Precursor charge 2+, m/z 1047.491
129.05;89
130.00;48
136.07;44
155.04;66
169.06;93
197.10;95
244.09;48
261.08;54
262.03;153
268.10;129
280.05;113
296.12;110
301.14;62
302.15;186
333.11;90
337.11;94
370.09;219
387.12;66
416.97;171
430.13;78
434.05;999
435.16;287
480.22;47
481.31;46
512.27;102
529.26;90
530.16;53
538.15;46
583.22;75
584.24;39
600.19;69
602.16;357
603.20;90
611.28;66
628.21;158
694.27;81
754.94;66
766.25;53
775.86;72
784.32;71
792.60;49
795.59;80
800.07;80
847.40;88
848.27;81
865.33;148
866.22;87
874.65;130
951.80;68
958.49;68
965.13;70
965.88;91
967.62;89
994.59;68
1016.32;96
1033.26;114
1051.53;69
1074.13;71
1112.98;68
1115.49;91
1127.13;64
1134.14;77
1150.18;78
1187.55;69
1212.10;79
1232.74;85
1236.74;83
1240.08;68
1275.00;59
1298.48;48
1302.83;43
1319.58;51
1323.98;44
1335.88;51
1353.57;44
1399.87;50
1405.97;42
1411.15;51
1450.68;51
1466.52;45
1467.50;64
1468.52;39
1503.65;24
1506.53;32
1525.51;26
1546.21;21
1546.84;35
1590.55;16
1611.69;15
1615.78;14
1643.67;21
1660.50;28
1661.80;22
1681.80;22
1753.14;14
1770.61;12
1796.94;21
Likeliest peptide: FNAPVVPSTFNFGNPAPGM[Oxidation]N - 90%
Modified residues: oxidation on M19
Elemental formula: C95H136N24O28S
Explained intensity: 37%
Bond coverage: 9 of 19
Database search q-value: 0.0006
Observed mass: 2092.967 Da
Fragment annotation: 280.05 [y2 +M[Oxidation]N], 337.11 [y3 +G], 434.05 [y4 +P], 602.16 [y6 +PA], 1466.52 [y14], 262.03 [b2 +FN], 333.11 [b3 +A], 430.13 [b4 +P], 529.26 [b5 +V], 628.21 [b6 +V], 1016.32 [y10-18], 244.09 [b2-18], 512.27 [b5-17], 611.28 [b6-17], 1643.67 [b16-17], 1796.94 [b18-18], 600.19 [a6], 784.32 [a8], 435.16 [y4 iso1], 603.20 [y6 iso1]

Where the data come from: Sampled organism(s): Xenopus laevis. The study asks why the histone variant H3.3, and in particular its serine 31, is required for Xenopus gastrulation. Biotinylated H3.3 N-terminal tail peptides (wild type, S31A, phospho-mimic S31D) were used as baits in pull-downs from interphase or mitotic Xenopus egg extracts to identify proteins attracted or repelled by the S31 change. Experimental condition: material: egg extract; extract: biotinylated H3.3 N-terminal tail peptide pull-down, streptavidin beads. The digestion used trypsin. Which instrument and fragmentation? Orbitrap Fusion and HCD. Expect fragment mass errors of up to 0.5 m/z.